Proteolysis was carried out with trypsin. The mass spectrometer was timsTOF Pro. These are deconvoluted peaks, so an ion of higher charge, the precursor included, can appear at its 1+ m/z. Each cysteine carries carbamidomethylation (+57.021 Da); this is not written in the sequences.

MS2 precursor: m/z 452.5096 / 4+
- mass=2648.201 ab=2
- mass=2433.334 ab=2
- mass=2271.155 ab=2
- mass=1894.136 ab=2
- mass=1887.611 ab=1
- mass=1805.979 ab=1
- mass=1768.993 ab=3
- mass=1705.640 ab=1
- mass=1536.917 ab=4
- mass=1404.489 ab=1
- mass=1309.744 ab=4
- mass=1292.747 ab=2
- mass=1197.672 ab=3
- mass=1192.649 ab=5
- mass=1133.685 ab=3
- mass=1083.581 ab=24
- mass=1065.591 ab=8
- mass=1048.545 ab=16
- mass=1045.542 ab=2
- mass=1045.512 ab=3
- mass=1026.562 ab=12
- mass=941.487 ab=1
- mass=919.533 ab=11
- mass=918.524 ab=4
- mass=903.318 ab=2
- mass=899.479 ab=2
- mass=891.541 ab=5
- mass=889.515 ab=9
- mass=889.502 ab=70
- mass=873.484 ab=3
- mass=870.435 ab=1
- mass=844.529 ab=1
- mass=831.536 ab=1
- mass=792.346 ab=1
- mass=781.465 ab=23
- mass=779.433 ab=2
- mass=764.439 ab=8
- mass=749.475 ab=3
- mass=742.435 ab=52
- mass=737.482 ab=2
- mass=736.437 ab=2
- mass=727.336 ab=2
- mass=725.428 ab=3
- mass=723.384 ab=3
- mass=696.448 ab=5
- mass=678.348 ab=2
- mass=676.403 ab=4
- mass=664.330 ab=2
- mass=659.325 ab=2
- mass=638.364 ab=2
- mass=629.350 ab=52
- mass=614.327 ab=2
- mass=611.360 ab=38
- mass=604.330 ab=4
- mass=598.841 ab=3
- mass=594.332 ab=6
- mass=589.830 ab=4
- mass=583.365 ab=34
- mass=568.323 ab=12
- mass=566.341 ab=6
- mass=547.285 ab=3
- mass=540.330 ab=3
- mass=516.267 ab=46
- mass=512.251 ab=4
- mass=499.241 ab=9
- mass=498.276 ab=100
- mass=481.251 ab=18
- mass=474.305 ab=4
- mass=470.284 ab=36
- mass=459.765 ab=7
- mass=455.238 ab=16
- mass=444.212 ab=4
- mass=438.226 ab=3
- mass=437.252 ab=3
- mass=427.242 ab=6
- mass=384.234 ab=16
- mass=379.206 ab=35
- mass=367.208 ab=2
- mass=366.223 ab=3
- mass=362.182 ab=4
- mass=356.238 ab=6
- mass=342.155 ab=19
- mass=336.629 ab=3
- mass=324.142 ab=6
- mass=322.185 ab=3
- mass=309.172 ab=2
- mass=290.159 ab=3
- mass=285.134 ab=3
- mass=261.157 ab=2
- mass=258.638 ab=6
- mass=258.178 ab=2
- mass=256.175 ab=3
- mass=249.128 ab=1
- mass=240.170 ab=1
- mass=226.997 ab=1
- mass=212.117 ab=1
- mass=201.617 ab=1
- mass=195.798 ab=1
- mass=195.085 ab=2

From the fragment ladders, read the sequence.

Precursor m/z 452.5096, charge 4+, neutral mass 1806.009 Da.

y series, C-terminal end first, starting from the mass of water plus a proton (19.018):
y2 322.185: +303.167 = perhaps F + R (order unknown)
y3 379.206: +57.021 = G
y4 516.267: +137.061 = H
y5 629.350: +113.083 = L/I
y6 742.435: +113.085 = L/I
y7 889.502: +147.067 = F
y8 1026.562: +137.060 = H
y9 1083.581: +57.019 = G
y11 1309.744: +226.163 = a gap consistent with L/I + L/I
End of the y ladder to MH+: 497.27 = residues not identified by this step

Start at 1.007 (a proton) and follow the b series from the N-terminus:
b2 256.175: +255.168 = perhaps R + V (order unknown)
b3 384.234: +128.059 = Q
b4 498.276: +114.042 = N
b5 611.360: +113.084 = L/I
b7 781.465: +170.105 = perhaps A + V, or G + L/I (order unknown)
b8 918.524: +137.059 = H
b9 1065.591: +147.067 = F

Between the cleavages of b 611.360 and y 1083.581, by the precursor mass: 113.08 = L/I

Together the steps give [255.168]QNLLGHFLLHG[303.167], with each open stretch written as its mass. Leu and Ile weigh the same, so both are written L.

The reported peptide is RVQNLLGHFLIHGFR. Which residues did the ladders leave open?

255.168: RV, 255.170 by calculation
303.167: FR, 303.170 by calculation
The whole peptide comes to 1806.017 Da, against 1806.009 measured.

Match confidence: near certain
Identified fragments: int(GH) (195.085); b2+ (256.175); y4++ (258.638); int(FL) (261.157); int(HF) (285.134); y2+ (322.185); int(GHF) (342.155); a3+ (356.238); y3-NH3+ (362.182); b3-H2O+ (366.223); b3-NH3+ (367.208); y3+ (379.206); b3+ (384.234); y11+++ (437.252); int(LGHF) (455.238); b8++ (459.765); a4+ (470.284); b4-NH3+ (481.251); b4+ (498.276); y4-NH3+ (499.241); y4+ (516.267); a5+ (583.365); b5-NH3+ (594.332); y10++ (598.841); b5+ (611.360); y5+ (629.350); y6+ (742.435); b7-NH3+ (764.439); b7+ (781.465); y7+ (889.502); b8+ (918.524); y8+ (1026.562); b9+ (1065.591); y9+ (1083.581); y11+ (1309.744)